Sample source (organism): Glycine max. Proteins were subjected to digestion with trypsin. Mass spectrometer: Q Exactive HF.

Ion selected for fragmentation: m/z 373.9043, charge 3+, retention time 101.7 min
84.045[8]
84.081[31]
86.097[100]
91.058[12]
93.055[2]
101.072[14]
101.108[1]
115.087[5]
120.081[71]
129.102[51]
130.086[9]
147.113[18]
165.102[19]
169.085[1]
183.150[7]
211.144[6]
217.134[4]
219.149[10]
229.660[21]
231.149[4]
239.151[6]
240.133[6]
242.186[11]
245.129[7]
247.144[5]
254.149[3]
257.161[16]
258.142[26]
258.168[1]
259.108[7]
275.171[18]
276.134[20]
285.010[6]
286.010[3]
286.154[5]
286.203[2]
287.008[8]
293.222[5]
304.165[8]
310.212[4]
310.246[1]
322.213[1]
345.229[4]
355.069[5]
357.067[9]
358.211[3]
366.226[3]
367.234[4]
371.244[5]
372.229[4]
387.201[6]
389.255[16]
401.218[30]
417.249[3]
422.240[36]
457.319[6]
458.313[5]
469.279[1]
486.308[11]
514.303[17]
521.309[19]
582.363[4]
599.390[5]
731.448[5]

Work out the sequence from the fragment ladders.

A neutral mass of 1118.691 Da follows from the precursor at m/z 373.9043 with charge 3+.

Series: y; read from: C-terminus; start: water plus a proton (19.018):
y1 147.113: +128.095 = K
y2 275.171: +128.058 = Q
y3 422.240: +147.069 = F
y4 521.309: +99.069 = V
y6 731.448: +210.139 = a gap consistent with L/I + P
Between the last y ion and the whole peptide (MH+): 388.25 = residues not identified by this step

The b series goes from the N-terminus, and its starting value is a proton (1.007):
b2 242.186: +241.179 = a gap consistent with K + L/I
b3 389.255: +147.069 = F
b4 486.308: +97.053 = P
b5 599.390: +113.082 = L/I

Together the steps give [gap 241.179]FPLVFQK, with each open stretch written as its mass. L stands for leucine or isoleucine, which have the same mass.

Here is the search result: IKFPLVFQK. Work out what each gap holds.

- IK: calculated 241.179, observed 241.179
Whole peptide: calculated 1118.685 Da, measured 1118.691.

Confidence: fairly high
Peak annotations: 84.045 (immonium Q-17), 84.081 (immonium K-17), 86.097 (immonium L/I), 101.072 (immonium Q), 101.108 (immonium K), 120.081 (immonium F), 129.102 (y1-18), 130.086 (y1-17), 147.113 (y1), 183.150 (int PL-28), 211.144 (int PL), 217.134 (int FP-28), 219.149 (int VF-28), 242.186 (b2), 245.129 (int FP), 247.144 (int VF), 257.161 (y2-18), 258.142 (y2-17), 275.171 (y2), 276.134 (int FQ), 310.212 (int PLV), 358.211 (int FPL), 366.226 (y6^2), 371.244 (b3-18), 372.229 (b3-17), 389.255 (b3), 422.240 (y3), 458.313 (a4), 469.279 (b4-17), 486.308 (b4), 521.309 (y4), 582.363 (b5-17), 599.390 (b5), 731.448 (y6)